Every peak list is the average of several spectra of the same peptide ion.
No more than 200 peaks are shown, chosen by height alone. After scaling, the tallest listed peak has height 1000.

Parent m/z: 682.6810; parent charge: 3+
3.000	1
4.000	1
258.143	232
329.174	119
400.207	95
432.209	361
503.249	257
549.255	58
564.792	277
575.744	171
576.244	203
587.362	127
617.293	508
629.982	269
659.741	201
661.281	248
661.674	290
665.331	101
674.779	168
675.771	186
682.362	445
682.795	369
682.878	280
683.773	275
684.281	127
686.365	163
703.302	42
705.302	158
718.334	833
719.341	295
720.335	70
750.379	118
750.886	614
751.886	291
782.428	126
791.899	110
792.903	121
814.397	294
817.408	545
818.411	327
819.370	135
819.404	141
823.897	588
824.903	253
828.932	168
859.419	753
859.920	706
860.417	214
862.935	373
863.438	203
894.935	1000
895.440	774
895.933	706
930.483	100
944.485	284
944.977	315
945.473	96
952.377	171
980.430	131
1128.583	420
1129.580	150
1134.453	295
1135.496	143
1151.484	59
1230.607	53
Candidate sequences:
  SAVAAM[Oxidation]EGGKPTIVTNAEGAR: 0.99
PTMs: oxidation on M6
Chemical formula: C84H144N26O31S
Matched intensity: 63%
Cleavages seen: 12 of 20
Stretches of unproven order: S1-A2, E7-K10, P11-T12, E18-R21
Peak identities: 258.14 [b3+], 329.17 [b4+], 400.21 [b5+], 432.21 [y4+], 503.25 [y5+], 564.79 [y11++], 617.29 [y6+], 629.98 [y19+++], 718.33 [y7+], 719.34 [y7+ M+1], 720.34 [y7+ M+2], 750.38 [y15++], 791.90 [y16-CH4SO++], 817.41 [y8+], 818.41 [y8+ M+1], 819.40 [y8+ M+2], 823.90 [y16++], 859.42 [y17++], 859.92 [y17++ M+1], 860.42 [y17++ M+2], 862.94 [y18-CH4SO++], 863.44 [y18-CH4SO++ M+1], 894.94 [y18++], 895.44 [y18++ M+1], 895.93 [y18++ M+2], 930.48 [y9+], 944.49 [y19++], 944.98 [y19++ M+1], 945.47 [y19++ M+2], 1128.58 [y11+], 1129.58 [y11+ M+1]

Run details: Sample: Zea mays. Precursor fragmentation: CID.